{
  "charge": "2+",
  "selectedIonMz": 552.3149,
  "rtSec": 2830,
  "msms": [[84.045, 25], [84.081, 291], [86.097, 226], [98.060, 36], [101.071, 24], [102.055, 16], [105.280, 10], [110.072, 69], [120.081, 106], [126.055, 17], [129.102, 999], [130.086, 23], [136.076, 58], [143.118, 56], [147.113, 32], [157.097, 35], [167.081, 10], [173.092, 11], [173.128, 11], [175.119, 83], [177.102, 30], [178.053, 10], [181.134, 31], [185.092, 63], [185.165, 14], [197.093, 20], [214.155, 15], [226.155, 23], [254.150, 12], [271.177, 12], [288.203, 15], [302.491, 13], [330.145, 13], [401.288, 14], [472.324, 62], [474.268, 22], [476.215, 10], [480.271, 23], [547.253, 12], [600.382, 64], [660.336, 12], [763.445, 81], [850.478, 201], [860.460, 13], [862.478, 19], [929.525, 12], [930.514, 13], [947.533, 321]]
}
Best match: (cam)-VPSYQALLR (prob. 90%)
Mods: carbamidomethylation on the N-terminus
Chemical formula: C50H82N14O14
Mass error: +1.6 ppm
Share of listed intensity explained: 73%
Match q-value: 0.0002
Protein: Collagen alpha-1(VI) chain (COL6A1, P12109)
What each peak is: a1 (129.102); y8 (947.533); imm L/I (86.097); y7 (850.478); y1 (175.119); y6 (763.445); y5 (600.382); int. PS (185.092); y4 (472.324); imm Y (136.076); b1 (157.097); imm Q-17 (84.045); imm Q (101.071); a2 (226.155); y8^2 (474.268); y2 (288.203); y3 (401.288); b2 (254.150); int. PSYQA (547.253); int. PSYQAL (660.336); y2-17 (271.177); int. PSYQ (476.215); int. PS-18 (167.081)

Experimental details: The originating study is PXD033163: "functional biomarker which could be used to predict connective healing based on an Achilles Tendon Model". organism=Homo sapiens. Sample conditions: material: Achilles tendon biopsy; clinical group: acute Achilles tendon rupture; method: C18 nanoLC, Q Exactive HF, data-dependent HCD. The proteins underwent trypsin digestion. Peptide fragmentation: HCD.